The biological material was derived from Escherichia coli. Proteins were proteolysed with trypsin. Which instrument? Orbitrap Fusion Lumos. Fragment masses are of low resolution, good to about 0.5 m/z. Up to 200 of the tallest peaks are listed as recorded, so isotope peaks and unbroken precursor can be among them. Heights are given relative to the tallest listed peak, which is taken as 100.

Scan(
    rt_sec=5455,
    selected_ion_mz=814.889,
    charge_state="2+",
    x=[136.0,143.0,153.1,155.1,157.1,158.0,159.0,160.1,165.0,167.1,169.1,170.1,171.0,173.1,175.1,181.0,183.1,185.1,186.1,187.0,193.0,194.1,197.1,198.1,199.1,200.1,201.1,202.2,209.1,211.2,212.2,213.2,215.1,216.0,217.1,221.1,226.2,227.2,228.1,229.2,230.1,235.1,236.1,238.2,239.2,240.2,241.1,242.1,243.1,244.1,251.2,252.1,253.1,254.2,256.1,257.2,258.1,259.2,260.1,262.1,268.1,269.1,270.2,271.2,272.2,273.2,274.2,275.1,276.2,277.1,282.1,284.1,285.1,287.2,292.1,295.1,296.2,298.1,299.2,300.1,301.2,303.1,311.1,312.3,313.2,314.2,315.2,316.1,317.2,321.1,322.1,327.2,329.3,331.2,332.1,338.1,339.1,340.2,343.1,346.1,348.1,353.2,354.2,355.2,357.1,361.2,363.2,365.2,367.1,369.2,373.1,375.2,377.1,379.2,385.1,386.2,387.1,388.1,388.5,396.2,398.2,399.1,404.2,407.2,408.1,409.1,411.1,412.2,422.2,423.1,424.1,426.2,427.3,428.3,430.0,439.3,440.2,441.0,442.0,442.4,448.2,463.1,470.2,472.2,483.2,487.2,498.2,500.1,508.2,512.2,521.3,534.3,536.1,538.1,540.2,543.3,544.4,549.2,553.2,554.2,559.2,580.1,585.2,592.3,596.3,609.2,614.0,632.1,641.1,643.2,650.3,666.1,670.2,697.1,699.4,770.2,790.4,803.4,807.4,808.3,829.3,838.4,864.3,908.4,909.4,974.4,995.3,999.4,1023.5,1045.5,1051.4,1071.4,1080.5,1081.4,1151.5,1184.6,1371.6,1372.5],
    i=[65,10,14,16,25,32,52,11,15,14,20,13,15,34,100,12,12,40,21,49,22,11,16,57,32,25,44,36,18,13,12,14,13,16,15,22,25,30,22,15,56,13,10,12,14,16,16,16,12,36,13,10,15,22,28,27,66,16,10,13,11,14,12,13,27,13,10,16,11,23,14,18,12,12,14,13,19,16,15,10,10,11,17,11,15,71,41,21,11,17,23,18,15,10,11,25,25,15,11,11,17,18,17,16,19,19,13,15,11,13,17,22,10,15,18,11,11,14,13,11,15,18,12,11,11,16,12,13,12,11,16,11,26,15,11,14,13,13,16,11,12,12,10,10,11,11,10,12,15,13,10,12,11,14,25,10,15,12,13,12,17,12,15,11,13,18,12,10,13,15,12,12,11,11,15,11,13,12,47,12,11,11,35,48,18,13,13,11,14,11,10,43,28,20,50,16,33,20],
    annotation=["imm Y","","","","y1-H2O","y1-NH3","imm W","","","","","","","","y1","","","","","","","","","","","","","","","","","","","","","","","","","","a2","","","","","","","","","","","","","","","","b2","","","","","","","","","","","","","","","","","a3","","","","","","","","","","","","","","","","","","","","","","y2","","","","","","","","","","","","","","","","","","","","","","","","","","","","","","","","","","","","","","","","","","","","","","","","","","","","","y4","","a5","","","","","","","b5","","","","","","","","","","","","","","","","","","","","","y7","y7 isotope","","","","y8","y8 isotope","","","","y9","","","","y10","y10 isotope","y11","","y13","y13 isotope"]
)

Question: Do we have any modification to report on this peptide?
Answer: Modifications to report: none.

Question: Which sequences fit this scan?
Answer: AWGYAGDTPTTGIYR
Est. probability: 0.99

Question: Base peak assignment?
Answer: Peak m/z 175.1 -> y1: the last residue (R), charge 1+.

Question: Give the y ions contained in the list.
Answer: y1, y2, y4, y7, y8, y9, y10, y11 and y13.